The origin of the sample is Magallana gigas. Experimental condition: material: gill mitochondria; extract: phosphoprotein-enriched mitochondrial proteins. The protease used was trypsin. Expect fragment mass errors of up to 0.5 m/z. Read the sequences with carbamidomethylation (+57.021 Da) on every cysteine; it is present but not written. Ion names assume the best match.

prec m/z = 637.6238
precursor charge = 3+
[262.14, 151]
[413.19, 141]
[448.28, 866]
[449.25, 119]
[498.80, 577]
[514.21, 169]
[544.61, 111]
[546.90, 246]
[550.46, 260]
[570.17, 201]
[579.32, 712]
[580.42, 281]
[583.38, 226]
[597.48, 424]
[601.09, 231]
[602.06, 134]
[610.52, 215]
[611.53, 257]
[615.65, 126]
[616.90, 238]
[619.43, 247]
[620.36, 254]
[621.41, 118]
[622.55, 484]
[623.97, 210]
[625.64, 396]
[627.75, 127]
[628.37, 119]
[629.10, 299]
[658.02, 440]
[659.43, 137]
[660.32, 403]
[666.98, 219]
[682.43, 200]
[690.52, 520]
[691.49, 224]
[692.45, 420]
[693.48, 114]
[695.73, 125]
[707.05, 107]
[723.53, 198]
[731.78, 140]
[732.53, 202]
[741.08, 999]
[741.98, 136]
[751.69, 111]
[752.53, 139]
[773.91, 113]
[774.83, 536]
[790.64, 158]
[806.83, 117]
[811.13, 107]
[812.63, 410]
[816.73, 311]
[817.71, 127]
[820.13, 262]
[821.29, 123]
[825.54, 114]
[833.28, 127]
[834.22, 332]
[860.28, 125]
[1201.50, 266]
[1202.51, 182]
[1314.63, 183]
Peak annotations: 262.14: y2; 448.28: y3; 579.32: y4; 692.45: y5; 597.48: y9++; 690.52: y10++; 741.08: y11++; 790.64: y12++; 834.22: y13++; 833.28: b7; 610.52: b10++; 666.98: b11++; 413.19: b4-H2O; 514.21: b5-H2O; 1201.50: b10-H2O; 1314.63: b11-H2O; 658.02: b11-H2O++; 723.53: b12-H2O++; 449.25: y3 13C; 580.42: y4 13C; 693.48: y5 13C; 1202.51: b10-H2O 13C
Peptide: EDSVTWDKEELMWSR
ID confidence: confident
Modified residues: none | Elemental formula: C83H123N21O29S | Matched intensity: 44% | Order not shown by the fragments: E1-D2, K8-E10, S14-R15